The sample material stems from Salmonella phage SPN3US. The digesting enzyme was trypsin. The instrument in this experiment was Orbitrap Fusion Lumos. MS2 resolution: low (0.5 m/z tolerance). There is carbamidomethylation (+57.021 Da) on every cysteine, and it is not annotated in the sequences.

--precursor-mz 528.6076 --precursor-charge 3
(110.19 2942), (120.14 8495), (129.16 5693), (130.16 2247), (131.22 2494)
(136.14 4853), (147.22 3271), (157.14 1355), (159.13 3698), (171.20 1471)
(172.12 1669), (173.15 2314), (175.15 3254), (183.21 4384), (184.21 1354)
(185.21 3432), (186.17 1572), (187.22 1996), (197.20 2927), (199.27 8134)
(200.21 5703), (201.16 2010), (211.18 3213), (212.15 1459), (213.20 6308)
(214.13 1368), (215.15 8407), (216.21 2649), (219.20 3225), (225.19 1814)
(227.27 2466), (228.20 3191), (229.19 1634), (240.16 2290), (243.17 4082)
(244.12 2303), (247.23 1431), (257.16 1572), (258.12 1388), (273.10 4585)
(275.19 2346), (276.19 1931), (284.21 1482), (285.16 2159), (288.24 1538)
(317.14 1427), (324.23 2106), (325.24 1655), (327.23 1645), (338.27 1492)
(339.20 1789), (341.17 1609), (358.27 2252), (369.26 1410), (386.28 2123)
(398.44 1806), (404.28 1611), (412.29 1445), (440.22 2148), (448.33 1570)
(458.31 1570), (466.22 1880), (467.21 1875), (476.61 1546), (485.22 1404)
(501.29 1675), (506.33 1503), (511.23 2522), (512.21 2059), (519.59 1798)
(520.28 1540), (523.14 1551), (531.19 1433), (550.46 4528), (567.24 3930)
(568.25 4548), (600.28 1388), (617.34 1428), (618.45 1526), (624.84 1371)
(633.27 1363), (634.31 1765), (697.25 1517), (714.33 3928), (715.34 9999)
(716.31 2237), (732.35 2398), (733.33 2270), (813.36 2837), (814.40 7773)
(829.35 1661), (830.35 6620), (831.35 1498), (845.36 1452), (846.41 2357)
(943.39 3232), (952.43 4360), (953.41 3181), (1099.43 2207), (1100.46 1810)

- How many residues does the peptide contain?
  Length: 14 residues.

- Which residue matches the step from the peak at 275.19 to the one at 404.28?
  gap=129.09; residue=glutamate (E); residue mass=129.04

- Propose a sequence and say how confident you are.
  TGNIVFGYDNVEKK
Confidence: 99%
Close rivals: n/a

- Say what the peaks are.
  120.14,F immonium
129.16,y1-H2O
136.14,Y immonium
147.22,y1
159.13,b2
257.16,y2-H2O
273.10,b3
275.19,y2
386.28,b4 or y3-H2O
404.28,y3
448.33,y7^2
485.22,b5 or y4-H2O
550.46,y9^2
600.28,y10^2 or y5-NH3
617.34,y5
732.35,y6
952.43,y8
953.41,y8 iso1
1099.43,y9
1100.46,y9 iso1

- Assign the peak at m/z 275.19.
  The ion observed at m/z 275.19 is y2. It represents the last 2 residues (KK), charge 1+.

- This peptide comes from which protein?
  Uncharacterized protein (SPN3US_0243, G5DEY6), residues 290 to 303.